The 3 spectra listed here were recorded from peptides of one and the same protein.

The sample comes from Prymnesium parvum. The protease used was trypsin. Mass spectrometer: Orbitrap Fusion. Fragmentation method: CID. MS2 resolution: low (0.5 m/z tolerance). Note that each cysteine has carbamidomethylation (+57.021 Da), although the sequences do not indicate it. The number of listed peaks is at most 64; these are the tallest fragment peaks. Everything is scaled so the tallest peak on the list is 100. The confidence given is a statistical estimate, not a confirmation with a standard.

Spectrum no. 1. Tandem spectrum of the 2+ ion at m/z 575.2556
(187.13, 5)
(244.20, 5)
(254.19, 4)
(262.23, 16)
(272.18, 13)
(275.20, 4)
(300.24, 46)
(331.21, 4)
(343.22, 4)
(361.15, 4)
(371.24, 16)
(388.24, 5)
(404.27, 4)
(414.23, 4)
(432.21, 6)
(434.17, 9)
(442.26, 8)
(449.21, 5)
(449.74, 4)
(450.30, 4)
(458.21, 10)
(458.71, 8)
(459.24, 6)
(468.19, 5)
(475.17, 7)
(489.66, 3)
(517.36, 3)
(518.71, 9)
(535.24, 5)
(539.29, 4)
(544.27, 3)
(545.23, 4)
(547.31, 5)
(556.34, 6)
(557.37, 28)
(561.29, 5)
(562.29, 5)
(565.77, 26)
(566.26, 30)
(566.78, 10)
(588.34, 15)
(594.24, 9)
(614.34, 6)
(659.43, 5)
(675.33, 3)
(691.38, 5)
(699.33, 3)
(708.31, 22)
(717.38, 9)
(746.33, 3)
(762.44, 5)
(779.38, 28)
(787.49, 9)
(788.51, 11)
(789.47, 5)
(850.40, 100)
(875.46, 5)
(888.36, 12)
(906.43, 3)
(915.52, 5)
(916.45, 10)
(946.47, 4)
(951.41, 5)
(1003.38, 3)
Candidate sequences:
1) LWAANCGDSR	confident
Fragment matches: y2 +SR (262.23), y4 +GD (434.17), y5 +C (594.24), y6 +N (708.31), y7 +A (779.38), y8 +A (850.40), y9++ +W (518.71), b2 +LW (300.24), b3 +A (371.24), b4 +A (442.26), b5 +N (556.34), b8 +CGD (888.36), y2-H2O (244.20), b5-NH3 (539.29), b6-NH3 (699.33), a2 (272.18), a3 (343.22), a4 (414.23), precursor-H2O++ (566.26)

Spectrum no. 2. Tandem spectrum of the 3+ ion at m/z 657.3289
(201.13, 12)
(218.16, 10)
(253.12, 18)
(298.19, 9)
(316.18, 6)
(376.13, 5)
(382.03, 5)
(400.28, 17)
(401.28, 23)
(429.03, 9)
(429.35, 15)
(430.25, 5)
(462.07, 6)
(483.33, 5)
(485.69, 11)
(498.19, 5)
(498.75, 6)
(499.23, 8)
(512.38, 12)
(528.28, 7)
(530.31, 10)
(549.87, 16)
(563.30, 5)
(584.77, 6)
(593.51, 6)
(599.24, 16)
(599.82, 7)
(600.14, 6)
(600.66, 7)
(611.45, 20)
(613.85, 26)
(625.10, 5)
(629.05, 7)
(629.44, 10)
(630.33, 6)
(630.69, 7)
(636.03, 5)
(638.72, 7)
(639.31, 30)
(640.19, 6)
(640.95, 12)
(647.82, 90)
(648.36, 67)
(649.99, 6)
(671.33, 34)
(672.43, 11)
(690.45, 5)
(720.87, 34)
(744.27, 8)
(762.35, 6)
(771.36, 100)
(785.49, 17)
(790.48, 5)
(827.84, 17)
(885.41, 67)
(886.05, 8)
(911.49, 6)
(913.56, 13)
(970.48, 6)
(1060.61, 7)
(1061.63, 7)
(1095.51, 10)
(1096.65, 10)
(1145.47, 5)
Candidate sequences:
1) VTDITVDQKPNSPAEEAR	confident
Fragment matches: y6 (672.43), y9 +PNS (970.48), y9++ (485.69), y11++ +QK (613.85), y12++ +D (671.33), y13++ +V (720.87), y14++ +T (771.36), y15++ +I (827.84), y16++ +D (885.41), b2 +VT (201.13), b3 +D (316.18), b4 +I (429.35), b5 +T (530.31), b6 +V (629.44), b12++ (649.99), b3-H2O (298.19), b5-H2O (512.38), b6-H2O (611.45), b12-H2O++ (640.95), a4 (401.28), b4 13C (430.25)

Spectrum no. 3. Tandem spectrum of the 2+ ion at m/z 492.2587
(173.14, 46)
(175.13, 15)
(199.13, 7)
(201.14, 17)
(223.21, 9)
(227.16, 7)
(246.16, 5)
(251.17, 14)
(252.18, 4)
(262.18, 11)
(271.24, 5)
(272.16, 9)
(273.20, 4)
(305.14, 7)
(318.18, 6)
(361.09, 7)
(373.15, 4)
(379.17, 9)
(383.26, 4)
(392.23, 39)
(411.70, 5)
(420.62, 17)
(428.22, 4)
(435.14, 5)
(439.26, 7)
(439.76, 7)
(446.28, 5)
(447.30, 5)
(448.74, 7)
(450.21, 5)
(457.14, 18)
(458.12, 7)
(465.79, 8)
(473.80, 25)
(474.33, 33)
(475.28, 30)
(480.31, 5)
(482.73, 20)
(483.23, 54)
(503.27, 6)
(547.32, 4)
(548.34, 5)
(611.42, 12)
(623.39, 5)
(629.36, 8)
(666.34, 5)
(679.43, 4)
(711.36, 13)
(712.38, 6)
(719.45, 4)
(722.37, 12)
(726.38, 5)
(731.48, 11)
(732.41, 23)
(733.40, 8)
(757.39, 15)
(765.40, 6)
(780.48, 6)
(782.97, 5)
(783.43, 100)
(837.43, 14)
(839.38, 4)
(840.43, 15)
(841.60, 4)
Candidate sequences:
1) SIGDHLVDK	confident
Fragment matches: y2 +DK (262.18), y4 +LV (474.33), y5 +H (611.42), y6 +D (726.38), y7 +G (783.43), y7++ (392.23), y8++ +I (448.74), b2 +SI (201.14), b4 +GD (373.15), b6 +HL (623.39), b7 +V (722.37), b8 +D (837.43), y7-H2O (765.40), a2 (173.14), precursor-H2O++ (483.23)

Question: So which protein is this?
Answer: PPM-type phosphatase domain-containing protein (AB1Y20_010410, A0AB34IS29).

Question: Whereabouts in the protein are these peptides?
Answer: LWAANCGDSR (193-202), VTDITVDQKPNSPAEEAR (212-229), SIGDHLVDK (266-274).

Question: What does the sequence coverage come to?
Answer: Coverage = 37/372 residues = 10%.